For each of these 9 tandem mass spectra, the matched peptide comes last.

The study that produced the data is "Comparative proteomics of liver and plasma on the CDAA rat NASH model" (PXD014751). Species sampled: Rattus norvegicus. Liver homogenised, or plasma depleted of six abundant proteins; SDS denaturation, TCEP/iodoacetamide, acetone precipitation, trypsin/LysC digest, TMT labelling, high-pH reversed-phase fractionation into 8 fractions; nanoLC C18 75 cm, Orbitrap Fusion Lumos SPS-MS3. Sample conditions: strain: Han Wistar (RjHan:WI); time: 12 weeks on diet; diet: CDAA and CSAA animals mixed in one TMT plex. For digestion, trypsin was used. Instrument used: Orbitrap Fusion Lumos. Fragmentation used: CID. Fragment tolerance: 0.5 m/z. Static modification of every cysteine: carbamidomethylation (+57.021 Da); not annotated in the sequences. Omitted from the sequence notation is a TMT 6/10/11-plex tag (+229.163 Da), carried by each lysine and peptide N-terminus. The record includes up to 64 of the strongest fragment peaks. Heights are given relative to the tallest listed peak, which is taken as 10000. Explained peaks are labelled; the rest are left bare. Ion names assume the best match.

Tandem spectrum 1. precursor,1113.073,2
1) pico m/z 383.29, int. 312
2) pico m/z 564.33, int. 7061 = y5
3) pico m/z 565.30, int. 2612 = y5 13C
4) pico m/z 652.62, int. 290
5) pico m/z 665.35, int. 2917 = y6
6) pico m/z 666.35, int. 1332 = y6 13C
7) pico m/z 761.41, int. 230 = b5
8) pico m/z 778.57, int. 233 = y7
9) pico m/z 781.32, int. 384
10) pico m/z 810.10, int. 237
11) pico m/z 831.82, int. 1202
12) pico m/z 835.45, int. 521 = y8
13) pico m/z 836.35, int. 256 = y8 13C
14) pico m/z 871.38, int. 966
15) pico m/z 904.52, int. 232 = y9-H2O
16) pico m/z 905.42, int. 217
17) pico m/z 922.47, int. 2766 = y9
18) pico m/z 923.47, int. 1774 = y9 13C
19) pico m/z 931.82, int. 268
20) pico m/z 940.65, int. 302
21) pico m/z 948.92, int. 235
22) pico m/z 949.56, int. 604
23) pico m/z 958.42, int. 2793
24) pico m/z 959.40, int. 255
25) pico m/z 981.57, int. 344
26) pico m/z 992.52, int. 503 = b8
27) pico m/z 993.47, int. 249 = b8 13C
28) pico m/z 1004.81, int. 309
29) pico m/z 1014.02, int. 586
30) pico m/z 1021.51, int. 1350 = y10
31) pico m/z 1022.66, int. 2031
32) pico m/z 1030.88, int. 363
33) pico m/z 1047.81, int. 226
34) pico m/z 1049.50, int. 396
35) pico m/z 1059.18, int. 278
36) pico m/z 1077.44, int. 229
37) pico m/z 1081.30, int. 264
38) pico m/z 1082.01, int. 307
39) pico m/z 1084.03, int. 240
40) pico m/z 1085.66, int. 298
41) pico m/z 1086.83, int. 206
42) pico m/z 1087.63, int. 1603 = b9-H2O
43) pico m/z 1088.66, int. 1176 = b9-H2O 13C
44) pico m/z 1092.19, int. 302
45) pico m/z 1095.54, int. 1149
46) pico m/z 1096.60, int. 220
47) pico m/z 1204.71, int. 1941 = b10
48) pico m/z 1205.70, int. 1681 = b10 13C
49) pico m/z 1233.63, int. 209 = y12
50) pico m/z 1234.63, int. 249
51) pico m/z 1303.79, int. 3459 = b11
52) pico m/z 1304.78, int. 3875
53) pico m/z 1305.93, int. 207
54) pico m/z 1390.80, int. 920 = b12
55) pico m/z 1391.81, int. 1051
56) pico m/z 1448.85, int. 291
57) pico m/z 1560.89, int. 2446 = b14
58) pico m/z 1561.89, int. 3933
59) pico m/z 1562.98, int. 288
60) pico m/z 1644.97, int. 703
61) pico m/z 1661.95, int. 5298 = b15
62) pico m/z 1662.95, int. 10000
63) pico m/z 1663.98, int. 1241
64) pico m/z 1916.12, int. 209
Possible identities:
  EVTSDSGSIVVSGLTPGVEY, probability 0.90

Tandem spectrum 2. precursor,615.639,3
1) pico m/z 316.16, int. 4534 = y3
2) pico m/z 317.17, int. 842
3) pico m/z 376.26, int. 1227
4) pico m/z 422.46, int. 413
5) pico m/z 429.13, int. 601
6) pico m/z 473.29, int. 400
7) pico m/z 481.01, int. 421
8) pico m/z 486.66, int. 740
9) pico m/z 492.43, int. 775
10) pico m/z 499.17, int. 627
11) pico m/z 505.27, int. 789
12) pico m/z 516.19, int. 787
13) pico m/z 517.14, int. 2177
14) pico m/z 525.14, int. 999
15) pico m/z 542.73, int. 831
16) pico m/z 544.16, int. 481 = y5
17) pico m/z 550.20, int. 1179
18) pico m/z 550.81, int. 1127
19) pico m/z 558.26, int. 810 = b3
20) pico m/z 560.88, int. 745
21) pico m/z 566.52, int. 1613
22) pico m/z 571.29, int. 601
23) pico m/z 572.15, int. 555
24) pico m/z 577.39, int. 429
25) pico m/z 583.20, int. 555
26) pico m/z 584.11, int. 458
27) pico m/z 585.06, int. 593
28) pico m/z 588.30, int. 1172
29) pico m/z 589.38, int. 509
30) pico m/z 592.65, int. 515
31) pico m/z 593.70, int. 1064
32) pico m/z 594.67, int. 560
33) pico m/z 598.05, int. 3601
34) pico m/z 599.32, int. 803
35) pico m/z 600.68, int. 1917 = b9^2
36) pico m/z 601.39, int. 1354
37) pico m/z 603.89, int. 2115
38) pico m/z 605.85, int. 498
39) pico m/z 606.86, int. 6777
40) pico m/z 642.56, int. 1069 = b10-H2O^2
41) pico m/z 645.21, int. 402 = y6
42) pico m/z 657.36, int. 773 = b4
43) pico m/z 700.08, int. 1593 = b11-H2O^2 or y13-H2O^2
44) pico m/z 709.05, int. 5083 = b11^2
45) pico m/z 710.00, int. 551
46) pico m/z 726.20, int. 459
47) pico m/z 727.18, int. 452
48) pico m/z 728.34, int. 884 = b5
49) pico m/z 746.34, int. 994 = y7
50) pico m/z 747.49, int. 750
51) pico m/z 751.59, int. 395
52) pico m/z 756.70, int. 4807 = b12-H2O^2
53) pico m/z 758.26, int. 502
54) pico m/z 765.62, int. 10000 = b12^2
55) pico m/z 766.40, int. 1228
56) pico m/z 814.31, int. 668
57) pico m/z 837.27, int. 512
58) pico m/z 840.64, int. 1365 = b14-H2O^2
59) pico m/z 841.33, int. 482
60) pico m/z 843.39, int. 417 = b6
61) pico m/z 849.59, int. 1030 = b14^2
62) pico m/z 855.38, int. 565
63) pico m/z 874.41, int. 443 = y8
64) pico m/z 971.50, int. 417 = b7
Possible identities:
  QAEVADQQTTDLPAE, probability 0.90

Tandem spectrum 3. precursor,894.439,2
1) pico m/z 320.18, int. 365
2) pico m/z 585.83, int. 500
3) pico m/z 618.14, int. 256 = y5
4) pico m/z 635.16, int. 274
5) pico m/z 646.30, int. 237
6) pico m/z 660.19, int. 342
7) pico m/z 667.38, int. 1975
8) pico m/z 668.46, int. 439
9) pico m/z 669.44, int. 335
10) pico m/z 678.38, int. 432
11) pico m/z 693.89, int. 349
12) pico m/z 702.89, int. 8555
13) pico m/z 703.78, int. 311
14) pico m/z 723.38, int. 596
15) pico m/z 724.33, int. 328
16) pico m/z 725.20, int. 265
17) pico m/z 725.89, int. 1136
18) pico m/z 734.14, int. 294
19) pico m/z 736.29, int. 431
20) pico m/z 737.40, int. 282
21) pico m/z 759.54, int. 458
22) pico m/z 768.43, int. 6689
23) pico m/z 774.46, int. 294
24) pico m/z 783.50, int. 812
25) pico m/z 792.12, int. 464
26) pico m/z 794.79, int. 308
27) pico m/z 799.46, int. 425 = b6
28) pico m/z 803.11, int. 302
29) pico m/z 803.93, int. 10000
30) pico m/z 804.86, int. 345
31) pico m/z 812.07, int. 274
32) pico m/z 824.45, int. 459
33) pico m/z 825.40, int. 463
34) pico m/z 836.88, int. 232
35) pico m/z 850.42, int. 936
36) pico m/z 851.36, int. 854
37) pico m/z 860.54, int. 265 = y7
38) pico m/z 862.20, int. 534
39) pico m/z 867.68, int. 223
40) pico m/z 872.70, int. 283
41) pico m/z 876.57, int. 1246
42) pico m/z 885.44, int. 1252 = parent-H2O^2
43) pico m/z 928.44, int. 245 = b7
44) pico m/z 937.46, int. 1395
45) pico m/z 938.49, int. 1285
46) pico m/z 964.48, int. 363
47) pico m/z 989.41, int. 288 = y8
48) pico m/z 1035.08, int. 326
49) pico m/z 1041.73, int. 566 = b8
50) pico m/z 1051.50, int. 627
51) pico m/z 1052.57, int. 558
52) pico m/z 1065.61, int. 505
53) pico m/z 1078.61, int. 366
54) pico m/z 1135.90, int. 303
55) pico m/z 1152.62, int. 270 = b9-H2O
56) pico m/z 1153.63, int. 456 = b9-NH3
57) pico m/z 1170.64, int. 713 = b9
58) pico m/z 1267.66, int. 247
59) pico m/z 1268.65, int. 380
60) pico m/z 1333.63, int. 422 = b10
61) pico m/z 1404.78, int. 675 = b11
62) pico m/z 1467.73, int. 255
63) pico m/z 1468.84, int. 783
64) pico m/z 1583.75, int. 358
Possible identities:
  AELQGAEIEYAMAY, probability 0.90

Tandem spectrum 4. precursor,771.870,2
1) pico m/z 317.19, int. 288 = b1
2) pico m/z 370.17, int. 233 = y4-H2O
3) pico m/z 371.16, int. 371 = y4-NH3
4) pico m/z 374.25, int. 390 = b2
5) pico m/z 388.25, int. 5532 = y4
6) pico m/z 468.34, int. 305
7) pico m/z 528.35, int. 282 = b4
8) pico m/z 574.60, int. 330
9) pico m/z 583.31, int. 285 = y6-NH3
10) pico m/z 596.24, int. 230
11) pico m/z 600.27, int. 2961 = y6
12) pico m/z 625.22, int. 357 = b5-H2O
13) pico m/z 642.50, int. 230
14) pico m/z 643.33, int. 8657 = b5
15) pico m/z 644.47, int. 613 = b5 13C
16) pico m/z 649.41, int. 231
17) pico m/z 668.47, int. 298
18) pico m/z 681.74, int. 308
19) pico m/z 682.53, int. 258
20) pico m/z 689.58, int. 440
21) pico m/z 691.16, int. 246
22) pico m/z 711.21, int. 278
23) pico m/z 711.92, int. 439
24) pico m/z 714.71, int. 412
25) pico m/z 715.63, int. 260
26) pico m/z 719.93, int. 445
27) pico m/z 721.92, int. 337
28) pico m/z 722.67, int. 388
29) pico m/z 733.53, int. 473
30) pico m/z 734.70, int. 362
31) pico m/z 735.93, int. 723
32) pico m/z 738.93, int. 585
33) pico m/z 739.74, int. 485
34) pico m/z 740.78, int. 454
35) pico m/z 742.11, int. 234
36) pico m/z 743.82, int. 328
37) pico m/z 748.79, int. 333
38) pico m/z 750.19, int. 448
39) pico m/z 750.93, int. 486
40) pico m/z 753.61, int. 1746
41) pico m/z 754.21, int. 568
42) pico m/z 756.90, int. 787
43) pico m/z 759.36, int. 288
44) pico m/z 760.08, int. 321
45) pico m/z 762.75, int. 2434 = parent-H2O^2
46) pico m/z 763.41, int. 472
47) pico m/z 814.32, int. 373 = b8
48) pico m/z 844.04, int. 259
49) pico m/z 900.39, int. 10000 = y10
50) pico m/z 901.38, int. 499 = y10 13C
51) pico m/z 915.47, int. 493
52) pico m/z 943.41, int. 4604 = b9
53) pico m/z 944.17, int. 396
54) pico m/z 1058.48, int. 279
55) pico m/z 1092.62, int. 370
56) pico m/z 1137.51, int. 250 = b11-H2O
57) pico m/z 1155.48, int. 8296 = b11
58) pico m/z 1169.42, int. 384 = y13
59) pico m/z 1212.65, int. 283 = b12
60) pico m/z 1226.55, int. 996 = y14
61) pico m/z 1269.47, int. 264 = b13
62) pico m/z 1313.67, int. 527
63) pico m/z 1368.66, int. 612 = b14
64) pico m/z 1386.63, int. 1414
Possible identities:
  SGPGDGGGEPDGGVR, probability 0.99

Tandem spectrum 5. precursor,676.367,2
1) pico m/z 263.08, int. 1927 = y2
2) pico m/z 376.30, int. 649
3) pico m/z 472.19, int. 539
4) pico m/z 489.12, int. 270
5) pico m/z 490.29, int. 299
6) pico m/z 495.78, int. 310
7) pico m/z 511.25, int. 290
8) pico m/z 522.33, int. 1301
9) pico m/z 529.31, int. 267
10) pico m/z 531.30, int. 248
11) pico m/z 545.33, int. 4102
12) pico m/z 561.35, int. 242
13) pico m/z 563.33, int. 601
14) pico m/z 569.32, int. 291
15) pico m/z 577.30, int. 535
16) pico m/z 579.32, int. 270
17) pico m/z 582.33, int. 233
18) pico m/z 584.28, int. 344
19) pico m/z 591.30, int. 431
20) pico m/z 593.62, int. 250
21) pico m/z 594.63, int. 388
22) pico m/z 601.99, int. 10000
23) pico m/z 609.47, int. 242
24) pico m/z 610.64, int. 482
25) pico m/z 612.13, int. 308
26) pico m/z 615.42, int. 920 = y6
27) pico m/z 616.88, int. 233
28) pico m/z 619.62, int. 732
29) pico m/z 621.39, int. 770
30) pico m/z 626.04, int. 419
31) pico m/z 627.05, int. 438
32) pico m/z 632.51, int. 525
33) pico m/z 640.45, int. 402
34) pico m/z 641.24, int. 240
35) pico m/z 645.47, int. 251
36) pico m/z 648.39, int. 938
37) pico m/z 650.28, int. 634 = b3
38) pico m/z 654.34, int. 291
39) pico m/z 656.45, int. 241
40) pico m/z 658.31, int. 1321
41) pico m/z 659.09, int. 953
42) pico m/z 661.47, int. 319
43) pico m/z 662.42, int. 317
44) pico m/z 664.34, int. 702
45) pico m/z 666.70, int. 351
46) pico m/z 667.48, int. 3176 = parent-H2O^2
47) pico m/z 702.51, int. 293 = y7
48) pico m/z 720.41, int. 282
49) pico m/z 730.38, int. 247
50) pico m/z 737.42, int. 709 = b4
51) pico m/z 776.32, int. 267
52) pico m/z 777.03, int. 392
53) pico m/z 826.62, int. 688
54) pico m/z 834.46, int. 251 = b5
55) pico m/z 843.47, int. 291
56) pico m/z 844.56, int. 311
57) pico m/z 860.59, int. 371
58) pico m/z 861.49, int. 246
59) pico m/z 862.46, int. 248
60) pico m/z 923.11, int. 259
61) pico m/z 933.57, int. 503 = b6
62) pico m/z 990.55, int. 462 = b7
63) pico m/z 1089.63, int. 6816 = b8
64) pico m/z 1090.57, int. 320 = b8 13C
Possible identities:
  FSWSPVGVLM, probability 0.99

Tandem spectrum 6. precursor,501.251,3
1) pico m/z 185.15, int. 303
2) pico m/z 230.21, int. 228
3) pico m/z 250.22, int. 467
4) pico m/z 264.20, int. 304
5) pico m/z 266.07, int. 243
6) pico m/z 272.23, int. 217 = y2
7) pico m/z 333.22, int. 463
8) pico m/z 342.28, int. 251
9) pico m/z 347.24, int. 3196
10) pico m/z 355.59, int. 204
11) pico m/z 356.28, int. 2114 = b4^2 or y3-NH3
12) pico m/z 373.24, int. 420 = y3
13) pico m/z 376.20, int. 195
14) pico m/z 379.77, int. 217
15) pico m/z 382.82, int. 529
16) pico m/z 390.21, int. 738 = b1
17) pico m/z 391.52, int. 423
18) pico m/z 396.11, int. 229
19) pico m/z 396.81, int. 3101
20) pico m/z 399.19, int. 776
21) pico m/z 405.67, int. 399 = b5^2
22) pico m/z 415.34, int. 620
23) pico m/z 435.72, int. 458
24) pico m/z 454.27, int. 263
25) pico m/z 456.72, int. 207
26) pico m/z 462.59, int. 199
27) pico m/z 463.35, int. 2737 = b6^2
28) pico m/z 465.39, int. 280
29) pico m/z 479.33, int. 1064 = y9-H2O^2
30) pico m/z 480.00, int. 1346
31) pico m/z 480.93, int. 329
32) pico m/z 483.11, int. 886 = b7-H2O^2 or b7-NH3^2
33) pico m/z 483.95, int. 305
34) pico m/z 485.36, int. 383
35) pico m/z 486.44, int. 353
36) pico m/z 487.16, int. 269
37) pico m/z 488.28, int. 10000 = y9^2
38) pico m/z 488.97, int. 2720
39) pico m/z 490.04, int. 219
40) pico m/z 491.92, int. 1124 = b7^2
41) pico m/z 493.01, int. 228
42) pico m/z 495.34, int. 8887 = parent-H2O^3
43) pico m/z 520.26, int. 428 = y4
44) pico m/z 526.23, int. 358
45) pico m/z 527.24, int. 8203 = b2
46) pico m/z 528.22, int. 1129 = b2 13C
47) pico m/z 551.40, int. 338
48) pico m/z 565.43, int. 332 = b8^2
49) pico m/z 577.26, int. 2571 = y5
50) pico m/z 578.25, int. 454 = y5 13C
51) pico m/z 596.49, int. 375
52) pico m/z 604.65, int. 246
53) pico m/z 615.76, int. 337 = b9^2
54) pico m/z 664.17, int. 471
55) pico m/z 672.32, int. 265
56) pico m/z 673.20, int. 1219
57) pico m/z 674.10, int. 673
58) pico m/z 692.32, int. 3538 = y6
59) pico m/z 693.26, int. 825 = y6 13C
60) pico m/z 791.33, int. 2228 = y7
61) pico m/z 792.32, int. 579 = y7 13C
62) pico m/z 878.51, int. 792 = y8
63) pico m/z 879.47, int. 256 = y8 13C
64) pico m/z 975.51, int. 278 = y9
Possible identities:
  CHPSVDGFTPR, probability 0.99

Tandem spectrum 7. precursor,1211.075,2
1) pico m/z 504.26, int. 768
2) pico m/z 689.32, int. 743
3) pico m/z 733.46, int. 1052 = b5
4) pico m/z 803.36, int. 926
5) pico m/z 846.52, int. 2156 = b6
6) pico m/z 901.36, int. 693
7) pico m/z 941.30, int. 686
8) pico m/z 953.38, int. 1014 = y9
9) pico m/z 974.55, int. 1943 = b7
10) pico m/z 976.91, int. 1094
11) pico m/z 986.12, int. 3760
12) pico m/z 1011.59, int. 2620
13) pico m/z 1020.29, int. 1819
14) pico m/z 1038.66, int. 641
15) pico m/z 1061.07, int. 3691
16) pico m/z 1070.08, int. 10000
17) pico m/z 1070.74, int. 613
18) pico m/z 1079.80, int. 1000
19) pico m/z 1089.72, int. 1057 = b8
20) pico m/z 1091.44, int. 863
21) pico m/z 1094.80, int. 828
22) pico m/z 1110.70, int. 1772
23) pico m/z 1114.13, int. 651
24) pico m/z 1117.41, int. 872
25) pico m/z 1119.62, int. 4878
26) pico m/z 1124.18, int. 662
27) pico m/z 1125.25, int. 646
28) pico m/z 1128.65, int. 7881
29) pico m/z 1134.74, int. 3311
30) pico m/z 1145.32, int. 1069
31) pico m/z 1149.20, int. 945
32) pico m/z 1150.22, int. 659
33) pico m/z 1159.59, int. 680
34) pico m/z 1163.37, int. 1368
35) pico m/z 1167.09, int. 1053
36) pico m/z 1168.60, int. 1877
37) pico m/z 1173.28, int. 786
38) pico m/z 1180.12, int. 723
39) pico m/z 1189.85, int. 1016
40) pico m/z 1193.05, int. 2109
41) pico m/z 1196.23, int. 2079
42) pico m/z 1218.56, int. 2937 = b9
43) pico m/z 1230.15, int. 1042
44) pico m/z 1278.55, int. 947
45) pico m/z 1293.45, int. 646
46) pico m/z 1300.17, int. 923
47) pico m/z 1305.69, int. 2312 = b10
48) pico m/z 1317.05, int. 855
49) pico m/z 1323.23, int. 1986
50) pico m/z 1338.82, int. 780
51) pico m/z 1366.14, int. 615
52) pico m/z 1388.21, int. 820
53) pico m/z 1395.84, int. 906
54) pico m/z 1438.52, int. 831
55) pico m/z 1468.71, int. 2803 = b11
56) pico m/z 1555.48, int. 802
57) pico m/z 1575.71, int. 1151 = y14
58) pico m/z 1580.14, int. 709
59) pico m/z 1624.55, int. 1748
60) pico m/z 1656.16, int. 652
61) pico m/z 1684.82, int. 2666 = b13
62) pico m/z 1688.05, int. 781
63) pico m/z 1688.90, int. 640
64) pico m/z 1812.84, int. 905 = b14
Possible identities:
  SDSLTLQDESYSEQGTSVVF, probability 0.99

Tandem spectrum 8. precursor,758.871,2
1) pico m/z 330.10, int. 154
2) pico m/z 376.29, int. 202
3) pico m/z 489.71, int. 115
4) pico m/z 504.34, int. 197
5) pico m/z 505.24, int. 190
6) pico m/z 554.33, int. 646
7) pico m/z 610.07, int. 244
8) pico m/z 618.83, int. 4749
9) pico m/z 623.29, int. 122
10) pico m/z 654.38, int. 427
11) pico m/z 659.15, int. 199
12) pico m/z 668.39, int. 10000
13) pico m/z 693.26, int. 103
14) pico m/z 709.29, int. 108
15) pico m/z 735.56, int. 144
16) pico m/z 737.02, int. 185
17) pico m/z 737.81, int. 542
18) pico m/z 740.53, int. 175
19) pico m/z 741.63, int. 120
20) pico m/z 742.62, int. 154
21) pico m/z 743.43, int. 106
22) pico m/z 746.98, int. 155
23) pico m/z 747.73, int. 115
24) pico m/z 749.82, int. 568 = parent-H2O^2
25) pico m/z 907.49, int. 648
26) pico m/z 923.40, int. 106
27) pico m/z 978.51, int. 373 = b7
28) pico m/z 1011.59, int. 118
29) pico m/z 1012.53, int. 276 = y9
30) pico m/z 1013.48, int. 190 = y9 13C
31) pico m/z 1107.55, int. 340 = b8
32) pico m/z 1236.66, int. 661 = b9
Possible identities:
  FQSTDVAEEVY, probability 0.90

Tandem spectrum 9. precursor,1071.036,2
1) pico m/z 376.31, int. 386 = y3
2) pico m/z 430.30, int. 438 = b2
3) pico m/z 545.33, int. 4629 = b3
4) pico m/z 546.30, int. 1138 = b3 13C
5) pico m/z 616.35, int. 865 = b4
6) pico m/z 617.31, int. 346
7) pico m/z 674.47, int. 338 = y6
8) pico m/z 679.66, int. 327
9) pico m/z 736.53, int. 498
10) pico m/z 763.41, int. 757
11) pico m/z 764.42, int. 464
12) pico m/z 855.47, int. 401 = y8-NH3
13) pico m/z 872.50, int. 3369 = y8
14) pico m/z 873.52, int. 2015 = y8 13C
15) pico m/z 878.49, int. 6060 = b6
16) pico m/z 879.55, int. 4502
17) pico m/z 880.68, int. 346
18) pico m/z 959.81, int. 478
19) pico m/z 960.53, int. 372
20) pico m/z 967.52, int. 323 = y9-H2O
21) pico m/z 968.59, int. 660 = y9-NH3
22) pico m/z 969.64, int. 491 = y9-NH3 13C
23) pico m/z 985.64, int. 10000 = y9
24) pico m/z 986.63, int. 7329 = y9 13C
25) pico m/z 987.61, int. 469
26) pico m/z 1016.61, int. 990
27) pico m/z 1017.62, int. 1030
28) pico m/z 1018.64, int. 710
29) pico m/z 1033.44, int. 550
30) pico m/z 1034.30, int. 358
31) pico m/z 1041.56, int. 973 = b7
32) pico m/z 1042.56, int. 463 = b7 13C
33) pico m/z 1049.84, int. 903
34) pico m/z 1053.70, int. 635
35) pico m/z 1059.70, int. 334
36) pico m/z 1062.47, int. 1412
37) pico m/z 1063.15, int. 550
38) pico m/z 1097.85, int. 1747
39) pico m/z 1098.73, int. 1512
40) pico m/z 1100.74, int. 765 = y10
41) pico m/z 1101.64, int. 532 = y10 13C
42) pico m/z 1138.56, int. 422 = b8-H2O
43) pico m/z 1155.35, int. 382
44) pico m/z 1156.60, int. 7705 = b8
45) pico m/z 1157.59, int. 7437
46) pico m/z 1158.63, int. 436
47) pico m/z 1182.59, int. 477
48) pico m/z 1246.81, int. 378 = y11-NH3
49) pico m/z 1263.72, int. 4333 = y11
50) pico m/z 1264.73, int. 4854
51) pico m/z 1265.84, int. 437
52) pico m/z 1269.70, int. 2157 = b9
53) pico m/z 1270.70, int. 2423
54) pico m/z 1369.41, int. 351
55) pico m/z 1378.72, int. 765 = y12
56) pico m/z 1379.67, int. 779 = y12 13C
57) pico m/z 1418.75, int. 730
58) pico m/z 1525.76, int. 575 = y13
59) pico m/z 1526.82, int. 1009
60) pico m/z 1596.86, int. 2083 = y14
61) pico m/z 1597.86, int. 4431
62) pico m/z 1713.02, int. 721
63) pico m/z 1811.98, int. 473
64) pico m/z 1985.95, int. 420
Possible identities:
  TVDAFDYDLPTGQISNR, probability 0.99